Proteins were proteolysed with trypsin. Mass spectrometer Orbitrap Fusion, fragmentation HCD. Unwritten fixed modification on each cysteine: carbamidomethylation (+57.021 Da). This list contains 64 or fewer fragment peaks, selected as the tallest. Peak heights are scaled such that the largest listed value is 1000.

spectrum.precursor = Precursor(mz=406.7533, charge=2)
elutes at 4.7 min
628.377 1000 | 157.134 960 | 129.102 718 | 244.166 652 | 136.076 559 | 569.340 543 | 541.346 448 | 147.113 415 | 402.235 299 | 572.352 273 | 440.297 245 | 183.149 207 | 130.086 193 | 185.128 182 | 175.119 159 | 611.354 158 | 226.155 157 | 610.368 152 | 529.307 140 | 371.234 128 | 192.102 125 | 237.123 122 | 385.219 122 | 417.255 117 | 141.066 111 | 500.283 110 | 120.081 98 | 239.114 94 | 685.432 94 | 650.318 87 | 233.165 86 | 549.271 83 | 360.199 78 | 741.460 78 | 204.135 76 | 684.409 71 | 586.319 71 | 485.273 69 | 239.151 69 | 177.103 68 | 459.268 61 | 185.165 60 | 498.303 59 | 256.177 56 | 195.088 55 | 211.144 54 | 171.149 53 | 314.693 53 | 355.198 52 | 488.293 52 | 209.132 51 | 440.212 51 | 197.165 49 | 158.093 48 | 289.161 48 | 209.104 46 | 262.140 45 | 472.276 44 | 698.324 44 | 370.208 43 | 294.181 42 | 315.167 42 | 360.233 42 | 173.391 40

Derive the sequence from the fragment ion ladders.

With m/z 406.7533 and charge 2+, the precursor has a neutral mass of 811.492 Da.

y ions, from the C-terminus, starting at water plus a proton (19.018):
y1 147.113: +128.095 = K
y2 244.166: +97.053 = P
y4 529.307: +285.141 = maybe E + R, or V + W; order not shown
y5 628.377: +99.070 = V
y6 741.460: +113.083 = L/I
From the last y ion up to MH+: 71.04 = A

b ions read from the N-terminal end; the starting point is a proton (1.007):
b2 185.128: +184.121 = maybe A + L/I; order not shown
b4 440.297: +255.169 = maybe R + V; order not shown
b5 569.340: +129.043 = E
Delta (MH+ - H2O - last b): 225.15 = maybe K + P; order not shown

Joining the ladders at b 440.297 and y 529.307: 156.10 = R

The spectrum is assigned to AIVREPK, calculated mass 811.492 Da. These steps cannot tell L from I.

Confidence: secure
Ions assigned: 628.377 [y5]; 157.134 [a2]; 129.102 [y1-H2O]; 244.166 [y2]; 569.340 [b5]; 541.346 [a5]; 147.113 [y1]; 440.297 [b4]; 130.086 [y1-NH3]; 185.128 [b2]; 611.354 [y5-NH3]; 226.155 [y2-H2O]; 610.368 [y5-H2O]; 529.307 [y4]; 371.234 [y6++]; 385.219 [int. VRE]; 741.460 [y6]; 498.303 [int. IVRE]; 256.177 [int. VR]; 314.693 [y5++]; 355.198 [y3-H2O]